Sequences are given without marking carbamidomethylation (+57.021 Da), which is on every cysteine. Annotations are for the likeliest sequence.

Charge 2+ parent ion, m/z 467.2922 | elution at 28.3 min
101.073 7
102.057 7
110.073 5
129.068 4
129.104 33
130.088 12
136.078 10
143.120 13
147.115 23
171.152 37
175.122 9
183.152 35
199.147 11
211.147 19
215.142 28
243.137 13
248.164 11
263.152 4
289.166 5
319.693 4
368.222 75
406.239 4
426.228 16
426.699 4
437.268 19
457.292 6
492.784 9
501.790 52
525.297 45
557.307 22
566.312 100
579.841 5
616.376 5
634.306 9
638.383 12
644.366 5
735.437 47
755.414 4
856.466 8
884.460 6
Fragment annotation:
  175.122 y(1)+ +R
  289.166 y(2)+ +N
  426.228 y(3)+ +H
  525.297 y(4)+ +V
  263.152 y(4)++
  638.383 y(5)+ +I
  319.693 y(5)++
  735.437 y(6)+ +P
  368.222 y(6)++
  199.147 b(2)+ +VV
  171.152 a(2)+
  110.073 Imm-H
Possible sequences:
1. VVPIVHNR 0.99
Modified residues: none; Molecular formula: C42H72N14O10; Precursor mass error: +15.3 ppm; Explained intensity: 37%; Cleavages seen: 6 of 7; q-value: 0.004; Residues the ladder does not order: none

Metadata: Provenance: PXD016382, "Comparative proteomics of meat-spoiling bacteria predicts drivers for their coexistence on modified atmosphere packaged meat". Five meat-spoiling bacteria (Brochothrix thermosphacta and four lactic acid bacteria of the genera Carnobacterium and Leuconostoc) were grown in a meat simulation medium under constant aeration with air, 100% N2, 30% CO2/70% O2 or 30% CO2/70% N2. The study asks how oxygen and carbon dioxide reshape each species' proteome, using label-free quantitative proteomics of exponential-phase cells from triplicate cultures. The sample: material: bacterial cells; medium: meat simulation medium; time: exponential growth phase. Enzyme: trypsin. Run on Q Exactive HF-X, fragmented with HCD.